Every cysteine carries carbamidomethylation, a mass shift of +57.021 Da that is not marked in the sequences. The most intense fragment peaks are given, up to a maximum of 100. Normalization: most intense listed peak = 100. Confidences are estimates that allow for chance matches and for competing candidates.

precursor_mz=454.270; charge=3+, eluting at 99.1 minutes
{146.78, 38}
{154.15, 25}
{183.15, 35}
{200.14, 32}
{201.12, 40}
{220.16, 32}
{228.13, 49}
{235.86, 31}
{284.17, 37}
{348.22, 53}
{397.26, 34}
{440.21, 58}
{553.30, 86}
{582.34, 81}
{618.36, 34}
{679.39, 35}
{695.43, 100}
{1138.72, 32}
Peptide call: DPLNIIIANIHK
Probability correct: 0.99
Modified residues: none; Chemical formula: C62H105N17O17; Calculated mass: 1359.7874 Da; Intensity explained: 64%; Bond coverage: 6 of 11; Order not shown by the fragments: D1-N4, A8-N9, H11-K12
Ion assignments:
200.14 int(LN-CO)
228.13 int(LN)
284.17 y2
348.22 y6^2+
397.26 y3
440.21 b4
553.30 b5
582.34 y5
695.43 y6

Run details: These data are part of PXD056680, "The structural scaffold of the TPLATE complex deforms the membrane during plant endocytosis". The sample was prepared from Arabidopsis thaliana. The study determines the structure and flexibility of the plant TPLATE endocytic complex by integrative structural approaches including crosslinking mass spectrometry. Digestion was done with trypsin.